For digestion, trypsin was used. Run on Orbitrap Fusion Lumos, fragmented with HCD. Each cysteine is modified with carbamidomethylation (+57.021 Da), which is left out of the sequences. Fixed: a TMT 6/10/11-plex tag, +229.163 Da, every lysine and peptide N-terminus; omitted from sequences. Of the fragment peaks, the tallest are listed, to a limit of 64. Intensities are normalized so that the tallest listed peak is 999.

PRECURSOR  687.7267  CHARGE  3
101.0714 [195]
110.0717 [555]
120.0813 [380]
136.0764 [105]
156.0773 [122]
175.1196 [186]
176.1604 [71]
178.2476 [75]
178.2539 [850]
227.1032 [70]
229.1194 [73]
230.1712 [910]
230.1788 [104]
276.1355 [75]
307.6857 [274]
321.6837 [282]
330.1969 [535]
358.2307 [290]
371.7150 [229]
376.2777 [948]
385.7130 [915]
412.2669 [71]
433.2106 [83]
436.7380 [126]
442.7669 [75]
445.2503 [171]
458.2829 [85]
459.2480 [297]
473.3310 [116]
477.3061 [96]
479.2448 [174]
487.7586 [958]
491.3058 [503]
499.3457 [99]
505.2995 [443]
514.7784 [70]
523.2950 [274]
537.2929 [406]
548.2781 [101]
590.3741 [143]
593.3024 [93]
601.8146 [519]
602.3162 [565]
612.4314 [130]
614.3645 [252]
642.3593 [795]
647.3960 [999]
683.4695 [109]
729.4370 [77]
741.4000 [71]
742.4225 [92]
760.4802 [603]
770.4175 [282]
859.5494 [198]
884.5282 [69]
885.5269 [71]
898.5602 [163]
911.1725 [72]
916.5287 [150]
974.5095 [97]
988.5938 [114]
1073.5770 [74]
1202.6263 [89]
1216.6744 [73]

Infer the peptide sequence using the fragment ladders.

A neutral mass of 2060.158 Da follows from the precursor at m/z 687.7267 with charge 3+.

From the C-terminus, the y series, with water plus one proton (19.018) as its origin:
y1 376.2777: +357.2599 = K(+229.16)
y2 491.3058: +115.0281 = D
y3 590.3741: +99.0683 = V
y4 647.3960: +57.0219 = G
y5 760.4802: +113.0842 = L/I
y6 859.5494: +99.0692 = V
y7 988.5938: +129.0444 = E
What is left from the last y ion to MH+: 1072.57 = a stretch that the mass alone does not identify

b ions in order from the N-terminus, measured from a proton (1.007):
b1 358.2307: +357.2234 = Q with the terminal +229.16
b2 505.2995: +147.0688 = F
b3 642.3593: +137.0598 = H
b4 770.4175: +128.0582 = Q
b6 974.5095: +204.0920 = possibly F + G (order not shown)
b7 1073.5770: +99.0675 = V
b8 1202.6263: +129.0493 = E

These singly charged ions give only part of the sequence: QFHQ[204.0920 Da]VEVLGVDK. L stands for leucine or isoleucine, which have the same mass.

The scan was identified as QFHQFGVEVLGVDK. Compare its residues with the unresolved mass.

204.0920: FG, 204.090 by calculation
The whole peptide comes to 2060.146 Da, against 2060.158 measured.

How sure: 99%
Peak identities: 647.3960 (y_4), 487.7586 (b_6^2+), 376.2777 (y_1), 385.7130 (b_4^2+), 230.1712 (intact tag), 642.3593 (b_3), 760.4802 (y_5), 602.3162 (b_8^2+ isotope), 110.0717 (H immonium), 601.8146 (b_8^2+), 491.3058 (y_2), 505.2995 (b_2), 537.2929 (b_7^2+), 120.0813 (F immonium), 459.2480 (b_5^2+), 358.2307 (b_1), 770.4175 (b_4), 321.6837 (b_3^2+), 614.3645 (a_3), 859.5494 (y_6), 101.0714 (Q immonium), 479.2448 (b_6-17^2+), 590.3741 (y_3), 988.5938 (y_7), 974.5095 (b_6), 477.3061 (a_2), 593.3024 (b_8-17^2+), 742.4225 (a_4), 1202.6263 (b_8), 433.2106 (int(FGVE)), 276.1355 (int(QF)), 1073.5770 (b_7), 229.1194 (int(VE))